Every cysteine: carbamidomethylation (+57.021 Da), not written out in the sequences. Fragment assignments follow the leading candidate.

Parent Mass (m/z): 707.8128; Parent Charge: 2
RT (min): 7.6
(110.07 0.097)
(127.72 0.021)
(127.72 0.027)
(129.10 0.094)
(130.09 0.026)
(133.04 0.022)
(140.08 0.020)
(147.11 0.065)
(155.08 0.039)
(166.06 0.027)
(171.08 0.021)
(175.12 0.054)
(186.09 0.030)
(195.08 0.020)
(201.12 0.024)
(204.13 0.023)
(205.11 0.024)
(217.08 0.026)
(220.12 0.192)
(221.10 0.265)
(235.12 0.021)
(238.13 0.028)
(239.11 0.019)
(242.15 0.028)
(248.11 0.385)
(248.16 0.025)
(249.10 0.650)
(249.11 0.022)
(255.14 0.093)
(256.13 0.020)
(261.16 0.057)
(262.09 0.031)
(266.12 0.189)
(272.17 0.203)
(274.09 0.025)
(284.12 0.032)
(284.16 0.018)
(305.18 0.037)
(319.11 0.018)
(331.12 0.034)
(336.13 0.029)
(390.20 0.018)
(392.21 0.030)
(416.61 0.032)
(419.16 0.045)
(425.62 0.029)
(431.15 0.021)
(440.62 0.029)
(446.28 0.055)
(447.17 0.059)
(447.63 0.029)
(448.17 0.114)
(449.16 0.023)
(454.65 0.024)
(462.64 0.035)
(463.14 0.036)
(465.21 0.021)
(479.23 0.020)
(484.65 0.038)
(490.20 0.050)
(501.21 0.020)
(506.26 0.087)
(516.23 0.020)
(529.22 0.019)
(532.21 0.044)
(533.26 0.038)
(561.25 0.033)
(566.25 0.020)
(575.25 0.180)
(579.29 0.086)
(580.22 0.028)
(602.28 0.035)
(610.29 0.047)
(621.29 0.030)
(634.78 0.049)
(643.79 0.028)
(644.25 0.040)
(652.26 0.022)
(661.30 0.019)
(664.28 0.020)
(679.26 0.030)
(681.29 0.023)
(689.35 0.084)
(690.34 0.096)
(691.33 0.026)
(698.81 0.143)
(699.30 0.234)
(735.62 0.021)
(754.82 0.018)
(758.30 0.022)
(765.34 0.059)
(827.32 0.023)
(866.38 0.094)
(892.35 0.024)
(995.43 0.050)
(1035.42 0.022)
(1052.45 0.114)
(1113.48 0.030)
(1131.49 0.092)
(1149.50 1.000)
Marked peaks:
147.11: y1 +K
248.16: y2 +T
305.18: y3 +G
392.21: y4 +S
506.26: y5 +N
621.29: y6 +D
765.34: y8 +GS
866.38: y9 +T
995.43: y10 +E
1052.45: y11 +G
1149.50: y12 +P
575.25: y12++
643.79: y13++ +H
266.12: b2 +QH
129.10: y1-H2O
130.09: y1-NH3
1035.42: y11-NH3
1131.49: y12-H2O
566.25: y12-H2O++
634.78: y13-H2O++
248.11: b2-H2O
249.10: b2-NH3
532.21: b5-NH3
238.13: a2
698.81: parent-H2O++
699.30: parent-NH3++
155.08: PG internal
235.12: HP internal
284.12: PGE internal
529.22: PGETGS internal
110.07: imm H
Peptide call: QHPGETGSDNSGTK [confident]
PTMs: none | Calculated mass: 1413.6120 Da | Share of listed intensity explained: 58% | Bonds covered: 12 of 13 | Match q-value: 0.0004 | Neutral mass: 1413.611 Da | Order taken from the database: G7-S8

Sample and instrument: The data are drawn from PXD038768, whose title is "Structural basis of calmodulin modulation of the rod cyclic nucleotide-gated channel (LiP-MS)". Derived from Bos taurus. Recorded for this sample: material: rod outer segment membranes. The enzyme used for digestion was trypsin. Data were collected with HCD fragmentation on Orbitrap Exploris 480.